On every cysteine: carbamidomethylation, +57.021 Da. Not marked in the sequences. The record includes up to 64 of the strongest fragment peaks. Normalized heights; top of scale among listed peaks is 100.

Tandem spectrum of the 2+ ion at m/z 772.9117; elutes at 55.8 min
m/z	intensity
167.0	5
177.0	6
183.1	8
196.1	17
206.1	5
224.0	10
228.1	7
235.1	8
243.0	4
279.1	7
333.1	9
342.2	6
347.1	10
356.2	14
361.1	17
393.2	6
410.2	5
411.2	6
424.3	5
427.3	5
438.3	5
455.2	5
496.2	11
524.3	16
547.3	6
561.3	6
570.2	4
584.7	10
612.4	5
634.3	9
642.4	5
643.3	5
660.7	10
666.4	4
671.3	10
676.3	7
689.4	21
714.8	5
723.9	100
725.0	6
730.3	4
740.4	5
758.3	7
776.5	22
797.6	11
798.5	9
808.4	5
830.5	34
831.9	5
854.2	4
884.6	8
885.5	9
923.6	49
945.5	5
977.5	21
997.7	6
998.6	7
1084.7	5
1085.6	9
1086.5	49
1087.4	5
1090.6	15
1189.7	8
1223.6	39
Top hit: LNQVIFPVSYNDK[+8.0142], 0.90
Formula: C65[13C]6H109N15[15N]2O21
Calculated monoisotopic mass: 1543.8126 Da
Precursor error: -2.4 ppm
Matched intensity: 18%
Cleavages seen: 7 of 12
Protein's organism: Homo sapiens
Stretches of unproven order: L1-N2, P7-V8, Y10-K13
Labelled peaks: b2 = 228.1, b3 = 356.2, a4 = 427.3, b4-NH3 = 438.3, b4 = 455.2, y4 = 547.3, y5 = 634.3, y7 = 830.5, y8 = 977.5, b9 = 998.6, y9 = 1090.6, y10 = 1189.7

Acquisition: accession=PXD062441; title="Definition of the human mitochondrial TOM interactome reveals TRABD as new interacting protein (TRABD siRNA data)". Organism(s): Homo sapiens. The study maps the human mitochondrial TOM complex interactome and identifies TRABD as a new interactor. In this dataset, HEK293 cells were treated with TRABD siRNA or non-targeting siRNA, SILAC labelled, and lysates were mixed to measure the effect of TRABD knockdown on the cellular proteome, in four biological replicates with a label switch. Recorded for this sample: strain: HEK293 Flp-In T-REx; material: whole cell lysate; medium: SILAC DMEM high glucose with 10% dialyzed FBS; time: 72 h after siRNA transfection; silac mix: TRABD siRNA versus non-targeting siRNA. For digestion, trypsin was used. Acquired on Orbitrap Ascend with HCD. Fragment tolerance: 0.5 m/z.